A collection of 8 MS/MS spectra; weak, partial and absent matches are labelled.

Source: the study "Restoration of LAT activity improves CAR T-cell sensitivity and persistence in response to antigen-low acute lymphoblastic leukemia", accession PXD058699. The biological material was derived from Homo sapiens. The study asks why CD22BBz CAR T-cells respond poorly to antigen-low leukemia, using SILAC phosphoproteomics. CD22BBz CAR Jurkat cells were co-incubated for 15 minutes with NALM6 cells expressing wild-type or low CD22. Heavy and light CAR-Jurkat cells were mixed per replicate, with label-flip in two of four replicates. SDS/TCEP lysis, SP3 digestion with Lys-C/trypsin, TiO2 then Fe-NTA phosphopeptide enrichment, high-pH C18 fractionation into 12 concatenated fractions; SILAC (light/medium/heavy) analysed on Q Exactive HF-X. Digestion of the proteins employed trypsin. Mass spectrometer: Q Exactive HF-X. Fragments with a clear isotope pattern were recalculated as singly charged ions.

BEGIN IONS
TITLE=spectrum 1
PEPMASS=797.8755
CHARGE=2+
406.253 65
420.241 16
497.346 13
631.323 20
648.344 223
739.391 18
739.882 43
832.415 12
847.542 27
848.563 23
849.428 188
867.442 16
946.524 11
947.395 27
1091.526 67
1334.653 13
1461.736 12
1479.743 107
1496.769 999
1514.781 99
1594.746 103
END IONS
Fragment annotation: {"406.253": "y3", "631.323": "b5-NH3", "648.344": "b5", "849.428": "y7-H3PO4", "947.395": "y7", "1091.526": "b9-H3PO4", "1334.653": "y11-H3PO4", "1594.746": "precursor"}
Match: R(+6)LQEDPNYS(ph)PQR(+6)
Est. probability: 0.85
Could also be: something unlisted (prob. 0.15)
Elemental formula: C51[13C]12H100N21O25P
Taxon: Homo sapiens

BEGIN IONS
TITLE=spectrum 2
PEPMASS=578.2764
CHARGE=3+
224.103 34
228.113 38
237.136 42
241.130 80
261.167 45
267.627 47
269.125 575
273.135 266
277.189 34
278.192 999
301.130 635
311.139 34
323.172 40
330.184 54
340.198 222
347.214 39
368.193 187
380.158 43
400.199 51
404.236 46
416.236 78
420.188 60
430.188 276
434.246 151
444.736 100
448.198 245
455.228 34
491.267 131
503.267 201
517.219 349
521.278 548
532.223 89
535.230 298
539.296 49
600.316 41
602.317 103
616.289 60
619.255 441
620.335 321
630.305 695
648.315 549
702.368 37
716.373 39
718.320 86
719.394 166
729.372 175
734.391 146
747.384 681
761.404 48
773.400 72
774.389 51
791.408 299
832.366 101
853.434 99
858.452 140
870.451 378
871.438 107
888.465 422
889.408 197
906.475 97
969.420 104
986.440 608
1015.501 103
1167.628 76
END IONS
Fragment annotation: {"261.167": "y2-NH3", "269.125": "int PGN", "273.135": "a2", "278.192": "y2", "301.130": "b2", "311.139": "int YF", "347.214": "y3-H3PO4", "368.193": "int VPGN", "430.188": "b3-H2O", "434.246": "y4-H3PO4", "444.736": "y9-H3PO4(2+)", "448.198": "b3", "455.228": "int PGNVS", "517.219": "b4-H2O", "521.278": "y5-H3PO4", "532.223": "y4", "535.230": "b4", "619.255": "y5", "630.305": "b5-H2O", "648.315": "b5", "718.320": "y6", "729.372": "b6-H2O", "734.391": "y7-H3PO4", "747.384": "b6", "791.408": "y8-H3PO4", "832.366": "y7", "888.465": "y9-H3PO4", "969.420": "y9-NH3", "986.440": "y9", "1015.501": "b9"}
Match: HYFSIVPGNVSSS(ph)PR(+6)
Est. probability: 0.90
Could also be: HYFSIVPGNVSS(ph)SPR(+6) (prob. 0.10)
Localization is not certain.
Elemental formula: C68[13C]6H112N21O25P
Taxon: Homo sapiens

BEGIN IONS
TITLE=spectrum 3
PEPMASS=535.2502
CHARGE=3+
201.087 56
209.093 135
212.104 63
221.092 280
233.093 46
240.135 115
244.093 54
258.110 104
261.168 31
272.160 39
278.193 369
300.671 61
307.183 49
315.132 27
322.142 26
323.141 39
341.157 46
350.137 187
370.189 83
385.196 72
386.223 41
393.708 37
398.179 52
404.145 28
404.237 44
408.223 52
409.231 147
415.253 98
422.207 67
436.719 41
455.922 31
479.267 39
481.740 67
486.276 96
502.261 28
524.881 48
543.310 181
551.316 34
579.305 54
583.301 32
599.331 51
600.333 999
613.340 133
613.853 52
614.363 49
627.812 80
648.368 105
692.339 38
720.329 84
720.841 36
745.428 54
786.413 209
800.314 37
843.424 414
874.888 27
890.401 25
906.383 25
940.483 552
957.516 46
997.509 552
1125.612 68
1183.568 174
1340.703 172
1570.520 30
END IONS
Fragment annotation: {"201.087": "int EA", "212.104": "int GPG", "221.092": "b2", "244.093": "int GEG", "258.110": "int GEA", "261.168": "y2-NH3", "272.160": "y5(2+)", "278.193": "y2", "300.671": "y6(2+)", "315.132": "int GEAG", "322.142": "a3", "350.137": "b3", "385.196": "y7-NH3(2+)", "393.708": "y7(2+)", "415.253": "y3", "543.310": "y5", "583.301": "y6-NH3", "600.333": "y6", "627.812": "y13(2+)", "692.339": "y14(2+)", "720.841": "y15(2+)", "786.413": "y7", "800.314": "b9-H2O", "843.424": "y8", "940.483": "y9", "997.509": "y10", "1183.568": "y12"}
Match: YGEAGEGPGWGGAHPR(+6)
Est. probability: 0.99
Could also be: n/a
Elemental formula: C64[13C]6H96N22O22
Taxon: Homo sapiens

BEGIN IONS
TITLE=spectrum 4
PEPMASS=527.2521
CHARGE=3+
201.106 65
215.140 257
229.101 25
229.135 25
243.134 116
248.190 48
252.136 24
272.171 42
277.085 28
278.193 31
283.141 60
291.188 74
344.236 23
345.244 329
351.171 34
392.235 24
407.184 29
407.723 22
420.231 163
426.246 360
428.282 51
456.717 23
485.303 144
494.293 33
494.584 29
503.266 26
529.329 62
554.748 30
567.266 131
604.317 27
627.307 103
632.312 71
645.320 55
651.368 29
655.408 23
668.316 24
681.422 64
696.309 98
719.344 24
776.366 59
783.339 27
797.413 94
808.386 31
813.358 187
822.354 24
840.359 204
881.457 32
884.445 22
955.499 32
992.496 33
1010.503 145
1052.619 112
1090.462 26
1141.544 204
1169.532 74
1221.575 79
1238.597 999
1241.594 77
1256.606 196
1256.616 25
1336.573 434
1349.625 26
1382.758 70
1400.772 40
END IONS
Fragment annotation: {"248.190": "y2", "291.188": "b2", "345.244": "y3", "392.235": "a3", "420.231": "b3", "428.282": "y4-H3PO4", "503.266": "b4-CH4SO", "529.329": "y5-H3PO4", "567.266": "b4", "627.307": "y5", "632.312": "b5-CH4SO", "668.316": "a5", "696.309": "b5", "719.344": "b6-CH4SO", "776.366": "b7-CH4SO", "783.339": "b6", "797.413": "y7", "822.354": "b7-H2O", "840.359": "b7", "884.445": "y8"}
Match: R(+6)QEM(ox)ESGITT(ph)PPK(+4)
Est. probability: 0.85
Could also be: R(+6)QEM(ox)ESGIT(ph)TPPK(+4) (prob. 0.15)
Localization is not certain.
Elemental formula: C55[13C]6H101[2H]4N18O26PS
Taxon: Homo sapiens

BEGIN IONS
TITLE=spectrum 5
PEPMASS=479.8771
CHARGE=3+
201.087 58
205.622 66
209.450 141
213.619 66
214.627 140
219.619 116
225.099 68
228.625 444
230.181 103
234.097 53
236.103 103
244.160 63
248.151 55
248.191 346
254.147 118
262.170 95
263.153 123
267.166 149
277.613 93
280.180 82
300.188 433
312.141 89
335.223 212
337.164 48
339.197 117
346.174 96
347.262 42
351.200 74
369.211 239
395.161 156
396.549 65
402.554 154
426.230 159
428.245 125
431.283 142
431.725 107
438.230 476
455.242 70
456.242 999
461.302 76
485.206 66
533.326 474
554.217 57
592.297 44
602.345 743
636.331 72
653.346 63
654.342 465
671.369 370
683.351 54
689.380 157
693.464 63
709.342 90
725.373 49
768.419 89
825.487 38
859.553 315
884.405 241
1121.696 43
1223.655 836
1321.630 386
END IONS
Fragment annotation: {"228.625": "b4-H3PO4(2+)", "230.181": "y2-H2O", "234.097": "b3(2+)", "248.191": "y2", "267.166": "y5(2+)", "277.613": "b4(2+)", "300.188": "b2", "335.223": "y3", "369.211": "b3-H3PO4", "456.242": "b4-H3PO4", "533.326": "y5", "554.217": "b4", "602.345": "y6-H3PO4", "689.380": "y7-H3PO4", "884.405": "y8"}
Match: R(+6)HS(ph)SPSS(ph)PTSPK(+4)
Est. probability: 0.60
Could also be: R(+6)HSS(ph)PSS(ph)PTSPK(+4) (prob. 0.30)
Localization is not certain.
Taxon: Homo sapiens

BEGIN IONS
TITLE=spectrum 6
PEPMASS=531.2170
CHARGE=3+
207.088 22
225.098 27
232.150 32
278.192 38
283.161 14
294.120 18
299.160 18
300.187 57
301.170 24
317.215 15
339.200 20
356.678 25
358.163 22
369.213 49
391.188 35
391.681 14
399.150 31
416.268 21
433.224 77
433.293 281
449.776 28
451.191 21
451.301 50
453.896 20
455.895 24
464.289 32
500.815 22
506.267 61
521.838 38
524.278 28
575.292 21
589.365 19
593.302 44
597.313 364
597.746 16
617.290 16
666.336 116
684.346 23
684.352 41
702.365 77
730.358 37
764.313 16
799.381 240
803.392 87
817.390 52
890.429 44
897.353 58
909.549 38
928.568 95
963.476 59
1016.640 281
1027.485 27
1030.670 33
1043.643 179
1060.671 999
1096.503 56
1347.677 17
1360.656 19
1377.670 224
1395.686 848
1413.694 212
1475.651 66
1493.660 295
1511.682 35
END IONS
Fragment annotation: {"283.161": "b2-NH3", "299.160": "y5(2+)", "300.187": "b2", "369.213": "y3", "451.191": "y7(2+)", "506.267": "b4-H3PO4", "593.302": "b5-H3PO4", "597.313": "y5", "597.746": "y10-H3PO4(2+)", "666.336": "y6-H3PO4", "730.358": "b6-H3PO4", "764.313": "y6", "803.392": "y7-H3PO4", "890.429": "y8-H3PO4", "897.353": "b7-H3PO4", "1027.485": "y9-H3PO4"}
Match: R(+6)HS(ph)HSHS(ph)PMSTR(+6)
Est. probability: 0.80
Could also be: R(+6)HSHS(ph)HS(ph)PMSTR(+6) (prob. 0.15)
Localization is not certain.
Taxon: Homo sapiens

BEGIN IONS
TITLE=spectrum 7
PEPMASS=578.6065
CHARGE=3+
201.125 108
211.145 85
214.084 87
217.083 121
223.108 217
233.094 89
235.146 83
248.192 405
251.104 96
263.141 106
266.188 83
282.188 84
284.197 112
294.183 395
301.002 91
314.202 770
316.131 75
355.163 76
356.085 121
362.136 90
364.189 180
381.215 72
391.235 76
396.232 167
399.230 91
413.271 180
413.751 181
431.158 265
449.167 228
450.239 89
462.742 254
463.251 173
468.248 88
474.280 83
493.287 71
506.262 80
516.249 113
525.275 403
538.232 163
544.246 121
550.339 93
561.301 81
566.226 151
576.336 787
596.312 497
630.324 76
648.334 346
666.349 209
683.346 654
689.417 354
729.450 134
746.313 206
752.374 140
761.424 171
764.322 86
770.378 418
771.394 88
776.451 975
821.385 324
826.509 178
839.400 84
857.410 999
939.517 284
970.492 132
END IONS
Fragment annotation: {"263.141": "y4(2+)", "282.188": "y2", "355.163": "b4-H3PO4", "356.085": "b3", "396.232": "y3", "468.248": "b5-H3PO4", "525.275": "y4", "538.232": "a5", "566.226": "b5", "596.312": "y5", "666.349": "b7-H3PO4", "683.346": "y6", "746.313": "b7-H2O", "764.322": "b7", "770.378": "y7", "839.400": "y8-H2O", "857.410": "y8", "970.492": "y9"}
Match: SST(ph)PLPTISSSAENTR(+6)
Est. probability: 0.50
Could also be: S(ph)STPLPTISSSAENTR(+6) (prob. 0.25); SS(ph)TPLPTISSSAENTR(+6) (prob. 0.20)
Localization is not certain.
Taxon: Homo sapiens

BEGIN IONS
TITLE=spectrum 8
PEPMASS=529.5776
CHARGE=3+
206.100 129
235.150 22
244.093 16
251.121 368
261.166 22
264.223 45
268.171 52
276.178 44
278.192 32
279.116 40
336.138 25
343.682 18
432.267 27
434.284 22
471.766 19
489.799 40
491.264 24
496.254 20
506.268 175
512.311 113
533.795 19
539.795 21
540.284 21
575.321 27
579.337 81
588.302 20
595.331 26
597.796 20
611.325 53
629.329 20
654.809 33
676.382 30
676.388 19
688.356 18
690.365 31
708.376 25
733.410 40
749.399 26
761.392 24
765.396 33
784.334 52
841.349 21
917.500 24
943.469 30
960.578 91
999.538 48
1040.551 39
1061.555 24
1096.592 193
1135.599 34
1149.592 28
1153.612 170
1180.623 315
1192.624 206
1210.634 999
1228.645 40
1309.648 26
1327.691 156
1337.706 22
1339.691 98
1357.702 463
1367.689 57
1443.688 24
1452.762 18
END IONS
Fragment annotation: {"251.121": "a2", "268.171": "y2", "279.116": "b2", "336.138": "b3", "471.766": "y9-H3PO4(2+)", "654.809": "y13(2+)", "999.538": "y10-H3PO4", "1096.592": "y11-H3PO4", "1153.612": "y12-H3PO4", "1210.634": "y13-H3PO4", "1357.702": "y14-H3PO4"}
Match: MFGGPGTASR(+6)PSS(ph)SR(+6)
Est. probability: 0.40
Could also be: MFGGPGTASR(+6)PS(ph)SSR(+6) (prob. 0.25); MFGGPGTAS(ph)R(+6)PSSSR(+6) (prob. 0.15); MFGGPGT(ph)ASR(+6)PSSSR(+6) (prob. 0.10)
Localization is not certain.
Taxon: Homo sapiens